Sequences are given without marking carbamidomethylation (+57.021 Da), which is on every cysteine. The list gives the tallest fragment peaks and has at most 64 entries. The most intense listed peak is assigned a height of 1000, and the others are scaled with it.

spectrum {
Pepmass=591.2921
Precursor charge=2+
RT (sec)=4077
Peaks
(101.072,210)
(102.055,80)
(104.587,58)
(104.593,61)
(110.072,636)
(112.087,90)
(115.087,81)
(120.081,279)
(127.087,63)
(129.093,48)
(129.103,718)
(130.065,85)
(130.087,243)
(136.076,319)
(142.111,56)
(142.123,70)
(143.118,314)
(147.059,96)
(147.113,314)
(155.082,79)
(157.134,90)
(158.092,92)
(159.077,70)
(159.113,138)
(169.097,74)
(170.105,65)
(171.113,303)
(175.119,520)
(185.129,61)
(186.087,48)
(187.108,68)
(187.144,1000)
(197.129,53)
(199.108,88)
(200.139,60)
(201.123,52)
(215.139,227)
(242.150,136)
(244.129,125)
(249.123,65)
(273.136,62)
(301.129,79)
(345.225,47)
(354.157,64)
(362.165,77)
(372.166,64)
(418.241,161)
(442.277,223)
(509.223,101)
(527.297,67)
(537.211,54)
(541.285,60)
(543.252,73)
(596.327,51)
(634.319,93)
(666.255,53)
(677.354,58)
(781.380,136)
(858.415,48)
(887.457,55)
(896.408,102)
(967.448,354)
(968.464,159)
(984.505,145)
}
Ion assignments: {"y_1": 175.119, "y_3": 418.241, "y_5": 634.319, "y_6": 781.380, "y_7": 896.408, "y_8": 967.448, "b_2": 215.139, "y_1-NH3": 158.092, "b_2-H2O": 197.129, "a_2": 187.144, "imm R-NH3": 112.087, "imm F": 120.081}
Putative peptide: TIADFTDKDR (0.99)
Modified residues: none; Elemental formula: C50H80N14O19; Explained intensity: 32%; Bonds covered: 6 of 9; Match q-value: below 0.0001; Protein: NMT1/THI5-like protein (L490_4830, A0ABR4RF45); Protein positions: 141-150; Species: Bordetella bronchiseptica; Observed mass: 1180.570 Da; Order not shown by the fragments: T1-I2, T6-D7, K8-D9

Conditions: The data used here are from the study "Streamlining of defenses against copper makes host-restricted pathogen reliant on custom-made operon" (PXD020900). The sample material stems from Bordetella bronchiseptica. Conditions of this sample: material: cells; medium: Stainer-Scholte medium. The sample was digested using trypsin. Note that the instrument was Q Exactive.